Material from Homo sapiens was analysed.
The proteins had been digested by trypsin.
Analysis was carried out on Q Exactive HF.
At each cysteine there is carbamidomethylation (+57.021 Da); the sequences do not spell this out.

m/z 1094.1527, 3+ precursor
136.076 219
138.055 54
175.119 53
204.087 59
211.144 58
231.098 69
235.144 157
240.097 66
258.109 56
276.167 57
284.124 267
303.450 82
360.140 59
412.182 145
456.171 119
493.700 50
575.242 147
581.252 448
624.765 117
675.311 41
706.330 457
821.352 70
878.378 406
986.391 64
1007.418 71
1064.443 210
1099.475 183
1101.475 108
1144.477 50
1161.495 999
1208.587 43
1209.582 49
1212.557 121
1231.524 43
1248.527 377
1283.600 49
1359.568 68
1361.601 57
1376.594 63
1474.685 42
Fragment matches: y1 (175.12) | y2 (276.17) | y6 (706.33) | y7 (821.35) | y8 (878.38) | y9 (1007.42) | y10 (1064.44) | y11 (1161.50) | y11(2+) (581.25) | y12(2+) (624.77) | y13 (1376.59) | b9 (1101.48) | b10 (1248.53) | b11 (1361.60) | b12 (1474.69) | y11-17 (1144.48) | y13-17 (1359.57) | a2 (235.14) | TE internal (231.10) | EQ-18 internal (240.10) | EQ internal (258.11) | PGE internal (284.12) | TEE internal (360.14) | PGEQ internal (412.18) | PGEGD internal (456.17) | PGEQY internal (575.24) | immonium Y (136.08)
First choice: VYPGEQYTYM(ox)LLATEEQSPGEGDGNCVTR (probable); alternatively VYP(ox)GEQYTYMLLATEEQSPGEGDGNCVTR (outside chance)
Error: +0.8 ppm | Share of listed intensity explained: 85% | Cleavages seen: 14 of 28 | Measured neutral mass: 3279.436 Da | Order not shown by the fragments: V1-Y9, A13-E16, G24-V27